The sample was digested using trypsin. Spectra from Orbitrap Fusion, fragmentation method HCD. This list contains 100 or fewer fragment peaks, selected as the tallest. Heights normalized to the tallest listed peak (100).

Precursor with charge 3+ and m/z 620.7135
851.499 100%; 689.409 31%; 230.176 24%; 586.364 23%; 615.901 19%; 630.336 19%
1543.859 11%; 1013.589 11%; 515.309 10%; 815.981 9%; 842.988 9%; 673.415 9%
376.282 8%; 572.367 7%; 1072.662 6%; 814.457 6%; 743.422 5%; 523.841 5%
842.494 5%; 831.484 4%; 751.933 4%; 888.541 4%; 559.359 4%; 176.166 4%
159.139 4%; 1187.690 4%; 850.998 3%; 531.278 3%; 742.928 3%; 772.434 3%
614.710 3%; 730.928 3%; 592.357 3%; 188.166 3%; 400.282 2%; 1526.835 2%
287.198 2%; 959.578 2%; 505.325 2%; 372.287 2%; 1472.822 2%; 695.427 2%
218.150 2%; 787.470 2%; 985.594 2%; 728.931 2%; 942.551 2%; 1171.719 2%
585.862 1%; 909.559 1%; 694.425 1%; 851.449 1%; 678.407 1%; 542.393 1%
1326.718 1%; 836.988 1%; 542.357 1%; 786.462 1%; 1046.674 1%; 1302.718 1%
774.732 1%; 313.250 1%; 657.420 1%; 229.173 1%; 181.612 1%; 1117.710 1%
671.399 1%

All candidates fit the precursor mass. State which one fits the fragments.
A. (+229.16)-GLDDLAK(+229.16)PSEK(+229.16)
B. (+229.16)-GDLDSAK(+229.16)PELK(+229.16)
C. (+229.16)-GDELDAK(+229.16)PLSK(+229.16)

Best fit: A
Matched fragment ions of the b and y series: 21 for A, 7 for B and 4 for C.

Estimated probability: 99%
Assignments: 689.409 -> y4, 586.364 -> b7 2+, 615.901 -> y7 2+, 630.336 -> b4, 515.309 -> b3, 673.415 -> y8 2+, 376.282 -> y1, 814.457 -> b6, 743.422 -> b5, 523.841 -> y5 2+, 559.359 -> y6 2+, 742.928 -> b10 2+, 614.710 -> prec-H2O 3+, 730.928 -> y9 2+, 592.357 -> y3, 400.282 -> b2, 287.198 -> b1, 505.325 -> y2, 372.287 -> a2, 787.470 -> y10 2+, 1171.719 -> b7, 678.407 -> b9 2+, 542.393 -> internal LAK(+229.16), 542.357 -> internal K(+229.16)PS, 786.462 -> a6, 1046.674 -> y5, 657.420 -> internal DLAK(+229.16), 1117.710 -> y6, 671.399 -> y4-H2O